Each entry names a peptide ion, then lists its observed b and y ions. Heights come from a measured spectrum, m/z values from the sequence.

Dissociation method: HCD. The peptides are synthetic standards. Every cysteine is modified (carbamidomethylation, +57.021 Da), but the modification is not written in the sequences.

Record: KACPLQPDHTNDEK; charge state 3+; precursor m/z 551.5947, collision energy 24
147.113: 10 y1
200.139: 3 b2
276.155: 38 y2
349.686: 5 b6^2
360.170: 4 b3
372.170: 5 y6^2
457.223: 3 b4
478.209: 19 y8^2
542.239: 14 y9^2
570.307: 6 b5
606.273: 3 y5
647.307: 13 y11^2
689.314: 100 b12^2
698.365: 14 b6
727.322: 26 y12^2
753.836: 13 b13^2
762.841: 19 y13^2
955.412: 25 y8

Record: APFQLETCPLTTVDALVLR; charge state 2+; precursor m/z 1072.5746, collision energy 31
169.097: 13 b2
175.119: 10 y1
288.203: 6 y2
316.166: 13 b3
387.271: 7 y3
444.224: 40 b4
500.355: 4 y4
557.308: 24 b5
571.393: 30 y5
679.379: 3 y12^2
785.488: 8 y7
787.398: 12 b7
886.536: 14 y8
947.429: 13 b8
987.583: 15 y9
1100.667: 4 y10
1197.720: 100 y11
1357.751: 44 y12
1458.798: 46 y13
1587.841: 36 y14
1700.925: 21 y15
1828.984: 4 y16

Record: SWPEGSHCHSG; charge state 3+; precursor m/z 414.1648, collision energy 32
163.071: 13 y2
274.119: 93 b2
300.130: 53 y3
371.140: 16 y7^2
460.161: 54 y4
484.188: 85 y9^2
597.220: 43 y5
684.252: 16 y6
741.273: 81 y7
870.316: 100 y8

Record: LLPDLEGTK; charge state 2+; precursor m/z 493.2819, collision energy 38
147.113: 93 y1
227.175: 29 b2
305.182: 44 y3
380.198: 93 y7^2
434.225: 18 y4
547.309: 43 y5
662.336: 72 y6
759.388: 100 y7

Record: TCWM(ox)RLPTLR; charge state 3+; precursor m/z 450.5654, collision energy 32
175.119: 61 y1
262.086: 30 b2
378.248: 15 y6^2
389.251: 10 y3
451.766: 32 y7^2
486.303: 64 y4
544.805: 100 y8^2
599.388: 15 y5
624.821: 41 y9^2
961.438: 8 b7

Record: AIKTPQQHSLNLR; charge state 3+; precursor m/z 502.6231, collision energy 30
175.119: 6 y1
185.128: 11 b2
313.223: 1 b3
370.214: 5 y6^2
402.246: 3 y3
414.271: 6 b4
496.270: 1 b9^2
498.273: 4 y8^2
515.330: 8 y4
546.799: 100 y9^2
597.323: 54 y10^2
602.362: 26 y5
661.370: 60 y11^2
717.912: 3 y12^2
739.421: 19 y6
767.441: 1 b7
867.480: 14 y7
995.538: 4 y8
1092.591: 10 y9

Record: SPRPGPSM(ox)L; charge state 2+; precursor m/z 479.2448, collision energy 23
132.102: 9 y1
185.092: 3 b2
279.137: 21 y2
296.664: 2 b6^2
340.180: 5 b7^2
341.193: 66 b3
366.169: 3 y3
387.202: 2 y7^2
413.697: 100 b8^2
435.729: 13 y8^2
438.246: 27 b4
463.222: 9 y4
495.267: 16 b5
520.244: 2 y5
592.320: 4 b6
617.296: 66 y6
679.352: 34 b7
773.397: 7 y7
826.388: 27 b8
870.450: 1 y8

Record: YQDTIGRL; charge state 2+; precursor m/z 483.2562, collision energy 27
132.102: 1 y1
280.182: 1 y5^2
288.203: 1 y2
292.129: 30 b2
345.224: 14 y3
401.725: 5 y7^2
407.156: 7 b3
417.709: 2 b7^2
458.309: 8 y4
508.204: 2 b4
559.356: 19 y5
621.288: 1 b5
674.383: 100 y6
802.442: 12 y7
834.410: 1 b7

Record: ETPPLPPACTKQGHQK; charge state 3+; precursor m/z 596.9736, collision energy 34
147.113: 19 y1
231.098: 21 b2
275.171: 6 y2
577.790: 9 y10^2
596.805: 54 b11^2
597.310: 89 y5
626.317: 100 y11^2
682.859: 6 y12^2
731.385: 9 y13^2
779.912: 10 y14^2
1064.508: 4 b10
1154.573: 7 y10
1251.626: 5 y11

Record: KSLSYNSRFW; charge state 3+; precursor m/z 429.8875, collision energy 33
205.097: 78 y1
216.134: 9 b2
329.218: 22 b3
352.166: 19 y2
416.250: 58 b4
468.749: 11 b8^2
508.267: 26 y3
579.314: 32 b5
595.299: 100 y4
709.342: 74 y5
872.405: 3 y6

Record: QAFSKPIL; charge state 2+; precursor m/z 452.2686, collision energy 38
132.102: 48 y1
200.103: 13 b2
245.186: 20 y2
342.239: 100 y3
347.171: 5 b3
352.721: 1 y6^2
386.721: 4 b7^2
470.334: 16 y4
557.366: 15 y5
562.298: 1 b5
704.434: 3 y6
775.471: 1 y7